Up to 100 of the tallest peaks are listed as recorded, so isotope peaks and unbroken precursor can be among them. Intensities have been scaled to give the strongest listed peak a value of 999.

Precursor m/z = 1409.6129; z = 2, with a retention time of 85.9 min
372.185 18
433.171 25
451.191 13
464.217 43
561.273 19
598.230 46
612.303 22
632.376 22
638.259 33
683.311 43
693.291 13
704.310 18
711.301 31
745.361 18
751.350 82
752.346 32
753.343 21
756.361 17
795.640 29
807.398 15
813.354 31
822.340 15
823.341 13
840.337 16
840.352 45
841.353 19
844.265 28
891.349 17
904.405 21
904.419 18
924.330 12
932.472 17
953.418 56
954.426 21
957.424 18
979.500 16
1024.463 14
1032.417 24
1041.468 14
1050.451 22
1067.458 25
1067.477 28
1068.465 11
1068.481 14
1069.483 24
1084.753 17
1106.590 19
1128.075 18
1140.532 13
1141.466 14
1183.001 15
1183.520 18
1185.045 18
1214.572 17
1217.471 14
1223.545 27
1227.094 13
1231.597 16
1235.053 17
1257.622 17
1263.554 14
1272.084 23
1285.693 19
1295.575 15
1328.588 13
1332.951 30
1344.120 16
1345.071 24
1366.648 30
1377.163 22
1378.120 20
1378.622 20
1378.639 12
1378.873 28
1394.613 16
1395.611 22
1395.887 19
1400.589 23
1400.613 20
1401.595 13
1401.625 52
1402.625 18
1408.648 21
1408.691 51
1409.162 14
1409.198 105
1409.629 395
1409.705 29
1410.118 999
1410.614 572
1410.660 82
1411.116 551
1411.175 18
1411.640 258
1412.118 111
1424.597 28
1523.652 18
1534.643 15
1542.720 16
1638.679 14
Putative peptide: YDATM[Oxidation]IEINPMVEDSDGAVLC[Propionamide]MDAK
Confidence: 99%
PTMs: oxidation on M5 and propionamide on C21
Chemical formula: C117H188N28O44S4
Calculated mass: 2817.2217 Da
Precursor error: -3.7 ppm
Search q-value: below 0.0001
Annotation: 433.171 b4-H2O, 451.191 b4, 464.217 y4, 598.230 b5, 638.259 y5, 683.311 a6, 693.291 b6-H2O, 711.301 b6, 751.350 y6, 822.340 b7-H2O, 823.341 b7-H2O 13C, 840.337 b7, 904.419 y8-NH3, 953.418 b8, 954.426 b8 13C, 1050.451 b9-NH3, 1067.477 b9, 1068.481 b9 13C, 1235.053 y22^2, 1295.575 b11, 1394.613 b12, 1395.611 b12 13C, 1400.613 precursor-H2O^2, 1424.597 y13, 1523.652 b13, 1638.679 b14

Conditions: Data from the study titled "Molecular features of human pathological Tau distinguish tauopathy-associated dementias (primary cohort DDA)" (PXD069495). Species of origin: Homo sapiens. Sample details: material: cerebral cortex; clinical group: chronic traumatic encephalopathy; extract: sarkosyl-insoluble fraction. Cleaved with trypsin. The instrument was timsTOF Pro.